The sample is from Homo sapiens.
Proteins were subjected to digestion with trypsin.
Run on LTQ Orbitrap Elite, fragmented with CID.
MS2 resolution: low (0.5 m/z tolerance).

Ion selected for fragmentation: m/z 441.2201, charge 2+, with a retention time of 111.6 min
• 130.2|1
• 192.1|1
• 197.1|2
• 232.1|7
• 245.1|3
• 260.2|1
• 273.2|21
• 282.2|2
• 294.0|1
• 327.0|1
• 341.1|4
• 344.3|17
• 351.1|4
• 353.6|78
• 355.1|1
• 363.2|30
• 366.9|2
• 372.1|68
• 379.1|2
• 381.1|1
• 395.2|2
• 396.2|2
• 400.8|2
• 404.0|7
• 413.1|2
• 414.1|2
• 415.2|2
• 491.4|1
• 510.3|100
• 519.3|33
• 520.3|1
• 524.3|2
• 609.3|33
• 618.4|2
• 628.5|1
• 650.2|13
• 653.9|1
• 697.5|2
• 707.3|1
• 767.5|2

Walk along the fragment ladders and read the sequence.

With a charge of 2+, the precursor at m/z 441.2201 amounts to 880.426 Da as a neutral molecule.

Start at 19.018 (water plus a proton) and follow the y series from the C-terminus:
y2 232.1: +213.1 = maybe G + R, or N + V; order not shown
y3 363.2: +131.1 = M
y4 510.3: +147.1 = F
y5 609.3: +99.0 = V
Beyond the last y ion, up to the whole peptide (MH+): 272.1 = a gap (residues unknown)

The b ladder begins at 1.007 (a proton) and is read from the N-terminus:
b? 273.2: +272.2 = a gap (residues unknown)
b? 372.1: +98.9 = V
b? 519.3: +147.2 = F
b? 650.2: +130.9 = M
b? 707.3: +57.1 = G
From the last b ion to the whole peptide (MH+ - H2O): 156.1 = R

Partial sequence: <gap 272.2>VFMGR.

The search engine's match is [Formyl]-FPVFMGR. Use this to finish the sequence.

The gap of 272.2 is [Formyl]-FP, calculated 272.116.
Peptide mass: 880.427 Da (calculated).

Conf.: 90%
Ions assigned: 232.1 is y2, 245.1 is a2, 273.2 is b2, 344.3 is a3, 353.6 is y6²⁺, 363.2 is y3, 372.1 is b3, 510.3 is y4, 519.3 is b4, 520.3 is b4 13C, 609.3 is y5, 650.2 is b5, 707.3 is b6